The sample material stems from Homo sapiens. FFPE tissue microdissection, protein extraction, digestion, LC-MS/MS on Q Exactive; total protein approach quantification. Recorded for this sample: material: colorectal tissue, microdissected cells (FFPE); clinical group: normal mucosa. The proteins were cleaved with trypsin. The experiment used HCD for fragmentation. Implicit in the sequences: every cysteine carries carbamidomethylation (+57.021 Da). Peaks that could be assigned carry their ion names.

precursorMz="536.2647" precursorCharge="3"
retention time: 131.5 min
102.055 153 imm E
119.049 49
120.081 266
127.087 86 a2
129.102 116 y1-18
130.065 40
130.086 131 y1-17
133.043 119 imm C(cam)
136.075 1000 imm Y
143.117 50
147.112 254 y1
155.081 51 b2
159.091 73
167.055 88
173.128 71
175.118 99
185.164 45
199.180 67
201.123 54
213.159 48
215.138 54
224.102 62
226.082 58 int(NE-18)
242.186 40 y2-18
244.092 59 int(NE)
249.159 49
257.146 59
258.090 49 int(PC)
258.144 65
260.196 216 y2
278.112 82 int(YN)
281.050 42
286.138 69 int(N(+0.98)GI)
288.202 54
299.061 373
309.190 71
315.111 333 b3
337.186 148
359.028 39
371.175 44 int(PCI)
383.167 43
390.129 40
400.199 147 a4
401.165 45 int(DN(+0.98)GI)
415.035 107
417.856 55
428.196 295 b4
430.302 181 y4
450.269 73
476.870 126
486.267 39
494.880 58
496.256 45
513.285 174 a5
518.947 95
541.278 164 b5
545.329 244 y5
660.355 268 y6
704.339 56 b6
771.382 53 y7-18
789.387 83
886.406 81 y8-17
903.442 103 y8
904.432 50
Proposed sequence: GPCIIYNEDN(+0.98)GIIK
Match confidence: 99%
Theoretical neutral mass: 1605.7709 Da
Precursor error: +0.9 ppm
Bonds covered: 10 of 13
Order not shown by the fragments: G1-P2, N7-E8, G11-I12